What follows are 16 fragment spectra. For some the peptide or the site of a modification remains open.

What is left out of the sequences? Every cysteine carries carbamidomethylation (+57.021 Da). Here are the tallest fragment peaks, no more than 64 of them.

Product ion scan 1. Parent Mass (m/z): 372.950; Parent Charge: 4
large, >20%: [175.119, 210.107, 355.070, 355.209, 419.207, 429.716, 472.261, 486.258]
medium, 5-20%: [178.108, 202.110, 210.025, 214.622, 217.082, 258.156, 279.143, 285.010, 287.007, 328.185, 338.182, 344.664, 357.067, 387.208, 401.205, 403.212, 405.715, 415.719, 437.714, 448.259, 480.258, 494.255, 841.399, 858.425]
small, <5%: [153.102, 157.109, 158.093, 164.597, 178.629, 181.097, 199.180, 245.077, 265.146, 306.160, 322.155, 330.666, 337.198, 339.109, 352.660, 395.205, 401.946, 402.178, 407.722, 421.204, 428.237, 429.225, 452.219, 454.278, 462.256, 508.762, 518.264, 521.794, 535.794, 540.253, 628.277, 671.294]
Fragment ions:
157.109  b2 2+
158.093  y1-NH3
175.119  y1
178.108  y3-CH4SO 2+
210.107  y3 2+
214.622  b3 2+
217.082  int DE-CO
245.077  int DE
258.156  y2-CH4SO
279.143  b4 2+
322.155  y2
344.664  b5 2+
355.209  y3-CH4SO
401.205  b6 2+
402.178  y3-NH3
419.207  y3
421.204  b7-NH3 2+
428.237  b3
429.716  b7 2+
454.278  y4-CH4SO
486.258  b8 2+
535.794  b9 2+
540.253  b4-NH3
671.294  b5-NH3
841.399  b7-NH3
858.425  b7
Sequence: RRDEMLGLVPM[Oxidation]R
Match confidence: firm, 99%
Molecular formula: C61H109N21O18S2; From protein: DNA repair protein RAD50 (RAD50, Q92878); Residues: 725-736

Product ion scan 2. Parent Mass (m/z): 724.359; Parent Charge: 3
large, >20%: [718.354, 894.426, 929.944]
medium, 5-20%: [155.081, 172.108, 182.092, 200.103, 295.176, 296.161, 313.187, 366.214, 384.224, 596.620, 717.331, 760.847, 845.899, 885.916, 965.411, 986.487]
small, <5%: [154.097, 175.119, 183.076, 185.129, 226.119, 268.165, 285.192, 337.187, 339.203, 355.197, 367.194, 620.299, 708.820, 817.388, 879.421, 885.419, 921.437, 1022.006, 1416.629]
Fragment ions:
155.081  int PG
172.108  a2
175.119  y1
182.092  b2-H2O
183.076  b2-NH3
185.129  int AL
200.103  b2
226.119  int APG
268.165  int PGL
285.192  a3
295.176  b3-H2O
296.161  b3-NH3
313.187  b3
339.203  int LAPG
355.197  int PGLS
366.214  b4-H2O
367.194  b4-NH3
384.224  b4
620.299  y19 3+
708.820  y14-NH3 2+
717.331  y14 2+
718.354  prec-H2O 3+
760.847  y15 2+
817.388  y16 2+
845.899  y17 2+
885.419  y18-H2O 2+
885.916  y18-NH3 2+
894.426  y18 2+
921.437  y19-NH3 2+
929.944  y19 2+
965.411  y10
986.487  y20 2+
1022.006  y21 2+
1416.629  y14-NH3
Sequence: QALAPGLSPSQRPGGSSSACSR
Match confidence: good, 90%
Molecular formula: C87H147N31O32S; From protein: Cell cycle regulator of non-homologous end joining (CYREN, Q9BWK5); Residues: 116-137

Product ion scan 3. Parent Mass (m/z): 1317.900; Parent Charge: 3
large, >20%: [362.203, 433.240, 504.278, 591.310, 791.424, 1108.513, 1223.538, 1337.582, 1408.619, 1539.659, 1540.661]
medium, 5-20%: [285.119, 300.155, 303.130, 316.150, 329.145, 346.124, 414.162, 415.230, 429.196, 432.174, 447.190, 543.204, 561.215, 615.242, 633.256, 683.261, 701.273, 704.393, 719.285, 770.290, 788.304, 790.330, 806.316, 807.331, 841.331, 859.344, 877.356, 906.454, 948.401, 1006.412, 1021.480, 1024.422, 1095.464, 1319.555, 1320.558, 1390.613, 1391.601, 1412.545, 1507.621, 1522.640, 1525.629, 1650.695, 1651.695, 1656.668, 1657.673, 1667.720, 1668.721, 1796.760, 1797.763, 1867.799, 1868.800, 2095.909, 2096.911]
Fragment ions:
285.119  b3-H2O
300.155  int DLA
303.130  b3
316.150  int SID
329.145  int AEQ
346.124  int SEE
362.203  y3
414.162  b4-H2O
415.230  y4-H2O
429.196  int DLAE
432.174  b4
433.240  y4
447.190  int DLMS
504.278  y5
543.204  b5-H2O
561.215  b5
591.310  y6
701.273  b7-H2O
704.393  y7
719.285  b7
788.304  b8-H2O
791.424  y8
806.316  b8
859.344  b9-H2O
877.356  b9
906.454  y9
1006.412  b10-H2O
1021.480  y10
1024.422  b10
1108.513  y11
1223.538  y12
1320.558  y13-NH3
1337.582  y13
1390.613  y14-H2O
1391.601  y14-NH3
1408.619  y14
1412.545  b14
1507.621  b15-H2O
1522.640  y15-NH3
1525.629  b15
1539.659  y15
1540.661  y15 isotope
1650.695  y16-NH3
1651.695  y16-NH3 isotope
1656.668  b16
1657.673  b16 isotope
1667.720  y16
1668.721  y16 isotope
1796.760  y17
1797.763  y17 isotope
1867.799  y18
1868.800  y36 2+
2095.909  y20
2096.911  y20 isotope
Sequence: SQSEESASAFSADDLMSIDLAEQMANDSDDSISAATNK
Match confidence: firm, 99%
Molecular formula: C158H251N43O71S2; From protein: Double-strand break repair protein MRE11 (MRE11, P49959); Residues: 531-568

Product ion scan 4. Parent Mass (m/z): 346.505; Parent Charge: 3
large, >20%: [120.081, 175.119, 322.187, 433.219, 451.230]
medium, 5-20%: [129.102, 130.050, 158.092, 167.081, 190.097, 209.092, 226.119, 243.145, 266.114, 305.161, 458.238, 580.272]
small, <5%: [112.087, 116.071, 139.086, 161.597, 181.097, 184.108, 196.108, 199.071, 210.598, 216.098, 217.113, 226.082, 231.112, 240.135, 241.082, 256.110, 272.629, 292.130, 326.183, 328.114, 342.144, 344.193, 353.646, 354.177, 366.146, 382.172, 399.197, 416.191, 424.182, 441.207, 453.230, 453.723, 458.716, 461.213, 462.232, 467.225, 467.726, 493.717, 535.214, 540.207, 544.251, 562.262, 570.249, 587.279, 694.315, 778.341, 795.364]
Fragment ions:
112.087  imm R-NH3
120.081  imm F
158.092  y1-NH3
161.597  y2 2+
175.119  y1
216.098  int TN
217.113  y3-H2O 2+
226.119  y3 2+
243.145  b2
305.161  y2-NH3
322.187  y2
326.183  b3-H2O
344.193  b3
433.219  y3-H2O
441.207  b4-NH3
451.230  y3
453.230  y7-H2O 2+
453.723  y7-NH3 2+
458.238  b4
462.232  y7 2+
562.262  y4-H2O
570.249  b5-NH3
580.272  y4
587.279  b5
694.315  y5
778.341  y6-NH3
795.364  y6
Sequence: NKTNEEFR
Match confidence: firm, 99%
Molecular formula: C43H68N14O16; From protein: Serine-protein kinase ATM (ATM, Q13315); Residues: 765-772

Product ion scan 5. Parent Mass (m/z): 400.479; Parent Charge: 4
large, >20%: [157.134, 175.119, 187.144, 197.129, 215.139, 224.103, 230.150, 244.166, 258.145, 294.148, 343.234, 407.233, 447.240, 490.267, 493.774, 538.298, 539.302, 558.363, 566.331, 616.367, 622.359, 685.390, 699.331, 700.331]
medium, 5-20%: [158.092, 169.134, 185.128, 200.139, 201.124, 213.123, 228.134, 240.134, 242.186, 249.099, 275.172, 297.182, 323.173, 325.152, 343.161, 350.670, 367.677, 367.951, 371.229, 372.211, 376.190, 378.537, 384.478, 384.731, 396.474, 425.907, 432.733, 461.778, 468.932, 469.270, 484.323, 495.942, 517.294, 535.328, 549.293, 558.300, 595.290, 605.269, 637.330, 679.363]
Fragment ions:
230.150  y2-CH4SO
242.186  b2
294.148  y2
343.234  a3
371.229  b3
372.211  y12 4+
384.478  prec-CH4SO 4+
384.731  prec-CH4SO 4+ isotope
407.233  y3
432.733  b7 2+
461.778  y8-CH4SO 2+
493.774  y8 2+
495.942  y12 3+
535.328  y4
549.293  y9-H2O 2+
558.300  y9 2+
558.363  y5-CH4SO
622.359  y5
679.363  y11 2+
Sequence: LKEIEHNLSKIM[Oxidation]K
Match confidence: good, 90%
Molecular formula: C70H123N19O21S; From protein: DNA repair protein RAD50 (RAD50, Q92878); Residues: 255-267

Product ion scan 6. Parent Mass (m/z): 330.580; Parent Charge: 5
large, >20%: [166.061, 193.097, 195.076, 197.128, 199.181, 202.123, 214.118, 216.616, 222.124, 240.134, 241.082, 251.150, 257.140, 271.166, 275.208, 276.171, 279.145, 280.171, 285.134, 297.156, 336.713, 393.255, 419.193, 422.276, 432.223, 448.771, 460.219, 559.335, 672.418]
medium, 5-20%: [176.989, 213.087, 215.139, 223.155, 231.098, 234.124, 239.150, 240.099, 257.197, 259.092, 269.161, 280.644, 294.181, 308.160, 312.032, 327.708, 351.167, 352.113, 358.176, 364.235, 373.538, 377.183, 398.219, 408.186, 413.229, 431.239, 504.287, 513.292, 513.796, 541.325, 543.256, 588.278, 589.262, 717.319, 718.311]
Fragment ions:
239.150  b2-H2O
240.134  b2-NH3
257.197  y2-H2O
275.208  y2
280.171  y4 2+
297.156  b3-NH3
336.713  y5 2+
364.235  int IIH
393.255  y6 2+
398.219  int IHF
413.229  int HFK
422.276  y3
448.771  y7-H2O 2+
460.219  b4-NH3
513.292  y8-H2O 2+
513.796  y8-H2O 2+ isotope
541.325  y4-H2O
559.335  y4
588.278  b5-H2O
589.262  b5-NH3
672.418  y5
717.319  b6-H2O
718.311  b6-NH3
Sequence: QKGYEEEIIHFKK
Match confidence: good, 90%
Molecular formula: C76H117N19O22; From protein: DNA repair protein RAD50 (RAD50, Q92878); Residues: 1078-1090

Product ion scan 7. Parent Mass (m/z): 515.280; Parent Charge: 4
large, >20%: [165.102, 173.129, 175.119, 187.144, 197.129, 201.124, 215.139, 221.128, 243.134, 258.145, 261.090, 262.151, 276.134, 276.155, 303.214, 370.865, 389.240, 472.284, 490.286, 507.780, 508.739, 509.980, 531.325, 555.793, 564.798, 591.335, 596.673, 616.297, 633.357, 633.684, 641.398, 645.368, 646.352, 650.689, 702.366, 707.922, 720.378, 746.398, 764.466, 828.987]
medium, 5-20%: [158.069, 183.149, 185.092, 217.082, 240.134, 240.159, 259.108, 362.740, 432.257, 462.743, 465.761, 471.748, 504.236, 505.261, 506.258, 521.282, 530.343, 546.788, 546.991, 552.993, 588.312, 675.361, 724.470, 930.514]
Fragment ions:
215.139  a2
243.134  b2
258.145  y2-H2O
276.155  y2
389.240  y3
462.743  b8-H2O 2+
465.761  y8 2+
471.748  b8 2+
490.286  y4
521.282  b9 2+
555.793  b10-H2O 2+
564.798  b10 2+
591.335  y5
702.366  y6-H2O
720.378  y6
930.514  y8
Sequence: EIKDAKEQVSPLETTLEK
Match confidence: firm, 99%
Molecular formula: C89H152N22O33; From protein: DNA repair protein RAD50 (RAD50, Q92878); Residues: 904-921

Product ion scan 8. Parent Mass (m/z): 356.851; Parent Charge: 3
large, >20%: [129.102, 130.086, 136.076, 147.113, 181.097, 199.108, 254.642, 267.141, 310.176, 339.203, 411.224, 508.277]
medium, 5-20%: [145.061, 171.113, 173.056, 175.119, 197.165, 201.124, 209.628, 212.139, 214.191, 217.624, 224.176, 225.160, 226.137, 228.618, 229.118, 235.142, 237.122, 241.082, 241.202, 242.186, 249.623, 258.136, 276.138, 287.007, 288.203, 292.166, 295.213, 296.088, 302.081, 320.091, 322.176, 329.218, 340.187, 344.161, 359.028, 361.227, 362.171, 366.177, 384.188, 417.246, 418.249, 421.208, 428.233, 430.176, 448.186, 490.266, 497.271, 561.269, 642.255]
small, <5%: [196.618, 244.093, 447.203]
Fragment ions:
129.102  y1-H2O
130.086  y1-NH3
136.076  imm Y
145.061  a2
147.113  y1
173.056  b2
254.642  y4 2+
292.166  y2-H2O
302.081  b3-H2O
310.176  y2
320.091  b3
344.161  int PTY-H2O
362.171  int PTY
384.188  b4-CH4SO
411.224  y3
430.176  b4-H2O
448.186  b4
490.266  y4-H2O
497.271  b5-CH4SO
508.277  y4
561.269  b5
Sequence: DGM[Oxidation]KIPTYK
Match confidence: firm, 99%
Molecular formula: C47H77N11O15S; From protein: Serine-protein kinase ATM (ATM, Q13315); Residues: 2507-2515

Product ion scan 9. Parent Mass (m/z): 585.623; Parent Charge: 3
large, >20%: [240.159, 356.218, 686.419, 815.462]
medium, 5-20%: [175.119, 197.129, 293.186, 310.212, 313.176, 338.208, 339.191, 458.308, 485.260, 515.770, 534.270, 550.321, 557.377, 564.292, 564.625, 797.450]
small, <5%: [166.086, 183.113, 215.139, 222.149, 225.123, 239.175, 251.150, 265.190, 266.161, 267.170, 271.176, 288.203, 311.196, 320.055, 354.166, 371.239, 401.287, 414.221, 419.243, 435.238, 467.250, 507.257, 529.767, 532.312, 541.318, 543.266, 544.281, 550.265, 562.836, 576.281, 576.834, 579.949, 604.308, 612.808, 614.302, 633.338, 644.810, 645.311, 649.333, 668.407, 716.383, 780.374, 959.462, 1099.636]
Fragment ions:
175.119  y1
197.129  a2
225.123  b2
354.166  b3
419.243  y3
467.250  b4
534.270  y4
544.281  y9-CH4SO 2+
564.292  prec-CH4SO 3+
564.625  prec-CH4SO 3+ isotope
576.281  y9 2+
579.949  prec-NH3 3+
604.308  b5
612.808  y10-CH4SO 2+
633.338  y5
644.810  y10 2+
645.311  y10 2+ isotope
780.374  y6
959.462  y8-CH4SO
Sequence: [Gln->pyro-Glu]-QLELHKDQM[Oxidation]VDIMR
Match confidence: fair, 70%
Other contenders: [Gln->pyro-Glu]-QLELHKDQMVDIM[Oxidation]R - speculative, 20%
From protein: Serine-protein kinase ATM (ATM, Q13315); Residues: 1620-1633

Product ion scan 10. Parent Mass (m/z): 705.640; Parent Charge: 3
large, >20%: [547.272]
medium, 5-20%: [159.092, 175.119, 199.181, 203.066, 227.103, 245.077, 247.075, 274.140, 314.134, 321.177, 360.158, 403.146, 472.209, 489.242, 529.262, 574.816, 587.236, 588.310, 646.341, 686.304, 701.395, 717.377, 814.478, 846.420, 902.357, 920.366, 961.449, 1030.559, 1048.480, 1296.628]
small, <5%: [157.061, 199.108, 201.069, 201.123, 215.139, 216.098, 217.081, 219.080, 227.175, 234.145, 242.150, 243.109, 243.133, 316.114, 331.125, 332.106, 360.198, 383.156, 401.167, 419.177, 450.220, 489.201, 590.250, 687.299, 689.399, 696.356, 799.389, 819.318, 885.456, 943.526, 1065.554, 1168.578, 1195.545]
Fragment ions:
199.108  int PE-CO
203.066  int SD
215.139  int IE-CO
216.098  int TN
217.081  int DT
219.080  a2
227.103  int PE
234.145  y2
243.133  int IE
245.077  int DE
247.075  b2
274.140  y5 2+
314.134  int PES
316.114  int DEA
321.177  y3
331.125  int TND
332.106  int SDE
360.158  b3
401.167  int PESS
403.146  int SDEA
450.220  y4
489.201  b4
529.262  y5-H2O
547.272  y5
590.250  b5
646.341  y6
717.377  y7
819.318  b7
846.420  y8
902.357  b8-H2O
920.366  b8
961.449  y9
1048.480  y10
1195.545  y11
Sequence: MDIETNDTFSDEAVPESSK
Match confidence: firm, 99%
Molecular formula: C87H135N21O38S; From protein: Nibrin (NBN, O60934); Residues: 595-613

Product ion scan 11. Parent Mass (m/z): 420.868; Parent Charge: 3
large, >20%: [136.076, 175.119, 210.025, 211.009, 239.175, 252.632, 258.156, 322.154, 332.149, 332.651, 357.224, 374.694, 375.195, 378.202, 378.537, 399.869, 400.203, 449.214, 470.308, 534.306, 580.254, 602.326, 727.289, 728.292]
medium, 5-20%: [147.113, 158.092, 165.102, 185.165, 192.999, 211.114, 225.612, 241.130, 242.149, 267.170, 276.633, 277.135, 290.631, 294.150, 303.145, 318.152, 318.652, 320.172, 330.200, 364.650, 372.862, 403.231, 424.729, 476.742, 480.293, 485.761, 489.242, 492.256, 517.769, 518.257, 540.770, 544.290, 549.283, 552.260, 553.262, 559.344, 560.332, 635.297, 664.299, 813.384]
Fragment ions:
136.076  imm Y
158.092  y1-NH3
175.119  y1
211.114  y3 2+
258.156  y2-CH4SO
290.631  b4 2+
303.145  b2-NH3
320.172  b2
322.154  y2
357.224  y3-CH4SO
449.214  b3
470.308  y4-CH4SO
534.306  y4
552.260  a4
580.254  b4
727.289  b5
Sequence: YREMM[Oxidation]IVM[Oxidation]R
Match confidence: firm, 99%
Molecular formula: C52H89N15O15S3; From protein: DNA repair protein RAD50 (RAD50, Q92878); Residues: 1104-1112

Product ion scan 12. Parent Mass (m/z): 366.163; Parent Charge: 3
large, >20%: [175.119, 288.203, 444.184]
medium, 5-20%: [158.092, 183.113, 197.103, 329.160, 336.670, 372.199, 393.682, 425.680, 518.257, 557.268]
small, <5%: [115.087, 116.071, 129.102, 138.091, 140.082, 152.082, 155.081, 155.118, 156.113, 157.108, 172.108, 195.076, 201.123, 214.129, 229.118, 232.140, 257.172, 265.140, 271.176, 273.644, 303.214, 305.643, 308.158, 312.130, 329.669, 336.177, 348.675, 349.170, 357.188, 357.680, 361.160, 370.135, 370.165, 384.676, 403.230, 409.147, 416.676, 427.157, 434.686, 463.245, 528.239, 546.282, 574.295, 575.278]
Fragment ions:
157.108  y1-H2O
158.092  y1-NH3
175.119  y1
201.123  a2
229.118  b2
273.644  y4-CH4SO 2+
303.214  y2
305.643  y4 2+
361.160  y5-H2O 2+
370.165  y5 2+
425.680  y6-H2O 2+
434.686  y6 2+
463.245  y3
546.282  y4-CH4SO
Sequence: EVEEM[Oxidation]CKR
Match confidence: good, 90%
Molecular formula: C42H73N13O17S2; From protein: Serine-protein kinase ATM (ATM, Q13315); Residues: 2154-2161

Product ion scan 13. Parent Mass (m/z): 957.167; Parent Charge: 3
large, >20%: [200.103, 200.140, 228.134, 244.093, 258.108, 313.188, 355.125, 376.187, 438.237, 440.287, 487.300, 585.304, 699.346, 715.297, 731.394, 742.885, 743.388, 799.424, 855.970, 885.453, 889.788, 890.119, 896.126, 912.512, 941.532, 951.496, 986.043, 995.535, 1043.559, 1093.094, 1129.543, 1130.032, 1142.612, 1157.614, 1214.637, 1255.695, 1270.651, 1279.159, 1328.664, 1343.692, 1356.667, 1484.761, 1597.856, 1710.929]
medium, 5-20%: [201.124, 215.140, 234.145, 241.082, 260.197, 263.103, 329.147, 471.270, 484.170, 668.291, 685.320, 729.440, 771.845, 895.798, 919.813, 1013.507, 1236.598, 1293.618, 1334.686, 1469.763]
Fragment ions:
200.103  int AQ
228.134  int LGG
244.093  int EN
258.108  int QE
263.103  int DF
313.188  b3
329.147  int AQE
376.187  int DFI
487.300  y4
668.291  b6-NH3
685.320  b6
729.440  y6
742.885  y13 2+
743.388  y13 2+ isotope
799.424  y14 2+
855.970  y15 2+
895.798  y23 3+
896.126  y23 3+ isotope
912.512  y16 2+
951.496  prec-NH3 3+
986.043  y17 2+
995.535  y8
1043.559  y18 2+
1093.094  y19 2+
1142.612  y9
1157.614  y20 2+
1214.637  y21 2+
1255.695  y10
1270.651  y22-NH3 2+
1279.159  y22 2+
1334.686  y23-NH3 2+
1484.761  y13
1597.856  y14
1710.929  y15
Sequence: LAQENEVDFILLGGDLFHENKPSRK
Match confidence: firm, 99%
Molecular formula: C128H201N35O40; From protein: Double-strand break repair protein MRE11 (MRE11, P49959); Residues: 46-70

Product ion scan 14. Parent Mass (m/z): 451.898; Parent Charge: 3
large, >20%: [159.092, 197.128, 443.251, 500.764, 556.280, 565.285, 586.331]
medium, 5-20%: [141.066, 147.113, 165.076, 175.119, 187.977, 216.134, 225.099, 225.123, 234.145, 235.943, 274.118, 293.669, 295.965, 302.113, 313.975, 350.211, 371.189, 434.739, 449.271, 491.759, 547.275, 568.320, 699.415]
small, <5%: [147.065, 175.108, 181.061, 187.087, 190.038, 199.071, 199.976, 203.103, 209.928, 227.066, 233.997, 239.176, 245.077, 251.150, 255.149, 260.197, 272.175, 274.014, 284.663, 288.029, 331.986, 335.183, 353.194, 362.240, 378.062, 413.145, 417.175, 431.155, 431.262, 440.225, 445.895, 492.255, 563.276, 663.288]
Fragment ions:
147.113  y1
159.092  imm W
197.128  a2
216.134  y2-H2O
225.099  int HS
225.123  b2
227.066  int ED-H2O
234.145  y2
245.077  int ED
251.150  int LH
274.118  int DW-CO
284.663  y5-H2O 2+
293.669  y5 2+
302.113  int DW
335.183  int HSK-H2O
350.211  y6 2+
353.194  int HSK
362.240  y3
413.145  int EDW-H2O
431.155  int EDW
431.262  y4-H2O
434.739  y7-NH3 2+
440.225  int HSKS
443.251  y7 2+
445.895  prec-H2O 3+
449.271  y4
491.759  y8-H2O 2+
492.255  y8-NH3 2+
500.764  y8 2+
556.280  y9-H2O 2+
565.285  y9 2+
568.320  y5-H2O
586.331  y5
699.415  y6
Sequence: [Gln->pyro-Glu]-QLEDWLHSKSK
Match confidence: firm, 99%
Molecular formula: C61H92N16O19; From protein: DNA repair protein RAD50 (RAD50, Q92878); Residues: 575-585

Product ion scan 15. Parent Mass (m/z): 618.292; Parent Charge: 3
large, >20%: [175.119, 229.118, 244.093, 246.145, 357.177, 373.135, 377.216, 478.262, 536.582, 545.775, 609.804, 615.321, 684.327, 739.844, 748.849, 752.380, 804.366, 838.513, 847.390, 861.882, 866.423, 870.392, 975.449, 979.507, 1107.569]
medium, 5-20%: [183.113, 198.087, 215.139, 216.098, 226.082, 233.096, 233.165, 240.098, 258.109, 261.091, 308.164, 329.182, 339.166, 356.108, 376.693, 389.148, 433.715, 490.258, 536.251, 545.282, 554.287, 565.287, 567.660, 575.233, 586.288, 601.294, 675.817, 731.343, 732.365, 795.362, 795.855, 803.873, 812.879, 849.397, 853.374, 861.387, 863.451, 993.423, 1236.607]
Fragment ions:
175.119  y1
216.098  int DQ-CO
229.118  b2
233.096  int EM-CO
240.098  int QE-H2O
244.093  int DQ
258.109  int QE
261.091  int EM
308.164  y5 2+
329.182  a3
339.166  b3-H2O
357.177  b3
373.135  int DQE
376.693  y6 2+
377.216  y3
389.148  int QEM
433.715  y7 2+
478.262  y4
490.258  y8 2+
545.282  y9-H2O 2+
545.775  y9-NH3 2+
554.287  y9 2+
609.804  y10-H2O 2+
615.321  y5
675.817  y11-NH3 2+
684.327  y11 2+
739.844  y12-H2O 2+
748.849  y12 2+
752.380  y6
803.873  y13-H2O 2+
804.366  y13-NH3 2+
812.879  y13 2+
849.397  y7-NH3
861.387  y14-H2O 2+
861.882  y14-NH3 2+
866.423  y7
870.392  y14 2+
979.507  y8
1107.569  y9
1236.607  y10
Sequence: LDQEMEQLNHHTTTR
Match confidence: firm, 99%
Molecular formula: C75H121N25O28S; From protein: DNA repair protein RAD50 (RAD50, Q92878); Residues: 521-535

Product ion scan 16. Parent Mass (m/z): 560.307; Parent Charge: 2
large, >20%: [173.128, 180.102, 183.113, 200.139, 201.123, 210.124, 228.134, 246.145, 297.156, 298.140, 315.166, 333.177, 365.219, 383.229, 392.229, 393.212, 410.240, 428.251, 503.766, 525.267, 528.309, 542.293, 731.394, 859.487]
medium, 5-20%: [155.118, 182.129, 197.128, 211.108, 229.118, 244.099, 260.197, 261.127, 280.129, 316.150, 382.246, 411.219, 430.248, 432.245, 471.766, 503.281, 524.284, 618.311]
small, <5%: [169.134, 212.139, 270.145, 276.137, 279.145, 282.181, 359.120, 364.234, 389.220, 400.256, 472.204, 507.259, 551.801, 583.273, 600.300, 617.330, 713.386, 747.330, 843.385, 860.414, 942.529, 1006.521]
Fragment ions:
197.128  b2-CH4SO
260.197  y2
261.127  b2
389.220  b3
430.248  y7 2+
471.766  y8-CH4SO 2+
503.281  y4
503.766  y8 2+
528.309  prec-CH4SO 2+
600.300  b5-NH3
617.330  b5
618.311  y5
713.386  y6-H2O
731.394  y6
843.385  b7-NH3
859.487  y7
860.414  b7
942.529  y8-CH4SO
1006.521  y8
Sequence: IM[Oxidation]KLDNEIK
Match confidence: good, 90%
Molecular formula: C48H86N12O16S; From protein: DNA repair protein RAD50 (RAD50, Q92878); Residues: 265-273

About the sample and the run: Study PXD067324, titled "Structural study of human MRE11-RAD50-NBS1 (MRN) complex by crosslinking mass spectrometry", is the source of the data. The specimen is from Homo sapiens. Cleaved with trypsin. Acquisition instrument: Orbitrap Exploris 480. The software merged each recognised isotope cluster into one peak at charge 1.